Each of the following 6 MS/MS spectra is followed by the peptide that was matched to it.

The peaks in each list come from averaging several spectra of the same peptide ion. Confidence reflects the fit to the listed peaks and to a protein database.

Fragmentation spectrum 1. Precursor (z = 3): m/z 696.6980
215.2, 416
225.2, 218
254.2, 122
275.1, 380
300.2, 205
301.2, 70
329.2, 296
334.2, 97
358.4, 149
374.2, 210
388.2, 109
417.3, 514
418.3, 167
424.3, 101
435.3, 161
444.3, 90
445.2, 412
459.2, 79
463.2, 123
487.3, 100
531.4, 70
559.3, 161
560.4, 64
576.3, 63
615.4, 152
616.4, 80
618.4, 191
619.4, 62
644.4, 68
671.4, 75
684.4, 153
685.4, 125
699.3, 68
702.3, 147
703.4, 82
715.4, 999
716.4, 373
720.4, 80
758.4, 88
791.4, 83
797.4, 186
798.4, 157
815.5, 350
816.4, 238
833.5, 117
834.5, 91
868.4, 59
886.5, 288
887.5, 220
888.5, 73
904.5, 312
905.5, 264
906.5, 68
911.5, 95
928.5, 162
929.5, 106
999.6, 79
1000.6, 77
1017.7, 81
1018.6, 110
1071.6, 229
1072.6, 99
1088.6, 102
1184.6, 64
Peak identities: 618.4 (y6) | 715.4 (y7 +P) | 358.4 (y7++) | 929.5 (y9 +N[Deamidated]V) | 225.2 (b2 +E[Glu->pyro-Glu]L) | 445.2 (b4 +GY) | 615.4 (b6 +LG) | 702.3 (b7 +S) | 815.5 (b8 +L) | 886.5 (b9 +A) | 999.6 (b10 +I) | 911.5 (y9-H2O) | 1071.6 (y10-H2O) | 1184.6 (y11-H2O) | 684.4 (b7-H2O) | 868.4 (b9-H2O) | 254.2 (a3) | 417.3 (a4) | 797.4 (b8-H2O or y8-NH3) | 616.4 (b6 M+1) | 619.4 (y6 M+1) | 703.4 (b7 M+1) | 716.4 (y7 M+1) | 816.4 (b8 M+1) | 1072.6 (y10-H2O M+1)
Possible identities:
1) E[Glu->pyro-Glu]LGYLGSLAIC[Carbamidomethyl]N[Deamidated]VPGSSLVR, 99%
Species: Escherichia coli
Residues the ladder does not order: E1-L2, G3-Y4, L5-G6, N12-V13, G15-R20

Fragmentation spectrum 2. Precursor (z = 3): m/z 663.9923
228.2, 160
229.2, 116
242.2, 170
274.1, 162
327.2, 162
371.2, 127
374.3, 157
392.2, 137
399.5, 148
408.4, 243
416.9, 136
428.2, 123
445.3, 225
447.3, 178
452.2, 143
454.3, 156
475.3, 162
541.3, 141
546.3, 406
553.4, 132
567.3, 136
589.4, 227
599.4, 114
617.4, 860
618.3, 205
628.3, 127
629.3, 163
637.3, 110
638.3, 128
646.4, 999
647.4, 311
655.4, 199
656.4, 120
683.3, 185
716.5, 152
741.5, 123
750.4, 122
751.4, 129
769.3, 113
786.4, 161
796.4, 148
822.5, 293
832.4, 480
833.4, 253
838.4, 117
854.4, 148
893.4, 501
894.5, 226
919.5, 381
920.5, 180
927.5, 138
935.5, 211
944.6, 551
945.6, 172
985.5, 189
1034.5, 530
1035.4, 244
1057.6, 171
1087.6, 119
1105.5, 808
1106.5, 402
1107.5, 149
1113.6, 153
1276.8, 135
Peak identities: 274.1 (y2 +VR) | 475.3 (y4 +SN) | 589.4 (y5 +N) | 646.4 (y6 +G) | 832.4 (y7 +W) | 416.9 (y7++) | 919.5 (y8 +S) | 1034.5 (y9 +N[Deamidated]) | 1105.5 (y10 +A) | 553.4 (y10++) | 716.5 (y13++ +NLV) | 786.4 (b8) | 628.3 (y6-H2O) | 629.3 (y6-NH3) | 242.2 (b3-H2O) | 428.2 (b5-H2O) | 541.3 (b6-H2O) | 655.4 (b7-H2O) | 769.3 (b8-NH3) | 371.2 (b4-H2O or y3-NH3) | 647.4 (y6 M+1) | 833.4 (y7 M+1) | 920.5 (y8 M+1) | 1035.4 (y9 M+1) | 1106.5 (y10 M+1)
Possible identities:
1) GTTEGINLVAN[Deamidated]SWGNSNVR, 99%
Species: Escherichia coli
Residues the ladder does not order: G1-I6, N7-L8, S16-N17, V18-R19

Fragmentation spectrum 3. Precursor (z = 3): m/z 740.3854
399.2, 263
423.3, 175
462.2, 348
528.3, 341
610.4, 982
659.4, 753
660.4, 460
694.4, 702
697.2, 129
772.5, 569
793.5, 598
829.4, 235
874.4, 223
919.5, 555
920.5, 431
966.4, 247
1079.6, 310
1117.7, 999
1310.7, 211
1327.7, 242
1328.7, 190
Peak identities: 659.4 (y6) | 772.5 (y7 +I) | 919.5 (y8 +F) | 1117.7 (y10 +PT) | 1327.7 (y12 +PL) | 462.2 (b4) | 1310.7 (y12-NH3) | 874.4 (b8-H2O) | 1328.7 (y12 M+1)
Possible identities:
1) AN[Deamidated]QFLGMEPLPTFIANDVIK, 90%
Species: Escherichia coli
Residues the ladder does not order: A1-F4, L5-E8, P9-L10, P11-T12, A15-K20

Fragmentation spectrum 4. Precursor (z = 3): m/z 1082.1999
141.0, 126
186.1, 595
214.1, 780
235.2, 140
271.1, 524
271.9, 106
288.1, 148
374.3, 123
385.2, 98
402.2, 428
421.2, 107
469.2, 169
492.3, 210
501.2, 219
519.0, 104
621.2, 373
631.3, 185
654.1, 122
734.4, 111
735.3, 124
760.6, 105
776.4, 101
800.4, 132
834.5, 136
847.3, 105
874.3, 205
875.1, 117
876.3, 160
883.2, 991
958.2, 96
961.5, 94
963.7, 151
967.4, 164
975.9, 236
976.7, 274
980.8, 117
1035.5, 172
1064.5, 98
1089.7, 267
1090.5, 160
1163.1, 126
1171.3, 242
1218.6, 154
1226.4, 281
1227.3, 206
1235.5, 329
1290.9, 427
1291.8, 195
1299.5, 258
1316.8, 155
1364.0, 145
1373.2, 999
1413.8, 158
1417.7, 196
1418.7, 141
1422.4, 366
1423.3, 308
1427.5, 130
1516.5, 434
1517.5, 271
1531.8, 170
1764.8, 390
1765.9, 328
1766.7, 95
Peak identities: 421.2 (y3 +PC[Methylthio]R) | 492.3 (y4 +A) | 621.2 (y5 +E) | 734.4 (y6 +I) | 847.3 (y7 +L) | 961.5 (y8 +N) | 1417.7 (y12) | 834.5 (y14++ +HL) | 1764.8 (y15 +P) | 883.2 (y15++) | 975.9 (y16++ +W) | 1089.7 (y18++ +NL) | 1171.3 (y19++ +Y) | 1235.5 (y20++ +Q) | 1422.4 (y23++ +VFQ) | 1516.5 (y25++ +GM) | 214.1 (b2 +NV) | 271.1 (b3 +G) | 402.2 (b4 +M) | 501.2 (b5 +V) | 776.4 (b7 +FQ) | 385.2 (b4-NH3) | 631.3 (b6-NH3) | 186.1 (a2) | 1299.5 (y21++ or y11-NH3) | 1418.7 (y12 M+1) | 1765.9 (y15 M+1)
Possible identities:
1) NVGMVFQQYNLWPHLTVQQNLIEAPC[Methylthio]R, 99%
Species: Escherichia coli
Residues the ladder does not order: N1-V2, F6-Q7, N10-L11, H14-L15, T16-Q19, P25-R27

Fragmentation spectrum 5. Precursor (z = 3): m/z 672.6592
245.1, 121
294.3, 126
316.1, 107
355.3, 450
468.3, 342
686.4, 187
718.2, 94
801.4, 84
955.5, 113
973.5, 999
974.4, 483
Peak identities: 294.3 (y2 +FK) | 686.4 (y5 +YQT) | 801.4 (y6 +D) | 973.5 (y8 +DG) | 355.3 (b3 +LIQ) | 468.3 (b4 +L) | 955.5 (y8-H2O) | 974.4 (y8 M+1)
Possible identities:
1) LIQLMN[Deamidated]ETVDGDYQTFK, 90%
Species: Escherichia coli
Residues the ladder does not order: L1-Q3, M5-V9, D10-G11, Y13-T15, F16-K17

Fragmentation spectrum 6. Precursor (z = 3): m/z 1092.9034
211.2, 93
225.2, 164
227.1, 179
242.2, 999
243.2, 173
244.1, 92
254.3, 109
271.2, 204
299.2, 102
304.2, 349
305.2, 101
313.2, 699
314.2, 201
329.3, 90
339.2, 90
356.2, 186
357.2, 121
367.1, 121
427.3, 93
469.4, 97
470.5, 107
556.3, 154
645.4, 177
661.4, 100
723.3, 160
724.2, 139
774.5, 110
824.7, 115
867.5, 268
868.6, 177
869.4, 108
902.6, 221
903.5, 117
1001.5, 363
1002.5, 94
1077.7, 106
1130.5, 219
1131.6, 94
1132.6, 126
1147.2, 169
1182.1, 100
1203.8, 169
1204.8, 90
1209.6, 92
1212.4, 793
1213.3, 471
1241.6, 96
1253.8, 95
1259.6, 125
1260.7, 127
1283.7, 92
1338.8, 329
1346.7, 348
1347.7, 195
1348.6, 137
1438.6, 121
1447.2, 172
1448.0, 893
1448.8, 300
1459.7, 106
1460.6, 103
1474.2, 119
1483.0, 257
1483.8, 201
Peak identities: 304.2 (y2 +ER) | 645.4 (y5 +VLE) | 774.5 (y6 +E) | 902.6 (y7 +Q) | 1001.5 (y8 +V) | 1130.5 (y9 +E) | 1259.6 (y10 +E) | 1346.7 (y11 +S) | 1459.7 (y12 +L) | 1077.7 (y19++) | 1212.4 (y21++ +LR) | 1447.2 (y25++) | 1483.0 (y26++ +A) | 242.2 (b2 +LQ) | 313.2 (b3 +A) | 661.4 (b12++) | 1241.6 (y10-H2O) | 1260.7 (y22-H2O++) | 225.2 (b2-NH3) | 356.2 (a4) | 903.5 (y7 M+1) | 1002.5 (y8 M+1) | 1131.6 (y9 M+1) | 1347.7 (y11 M+1) | 1460.6 (y12 M+1)
Possible identities:
1) LQAAPEEDLRPTLTGKPLSEEVQEVLEER, 99%
Species: Escherichia coli
Residues the ladder does not order: L1-Q2, P5-D8, L9-R10, P11-T12, L13-P17, V25-E27, E28-R29

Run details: Source species: Escherichia coli. Fragmentation by HCD. Expect fragment mass errors of up to 0.5 m/z.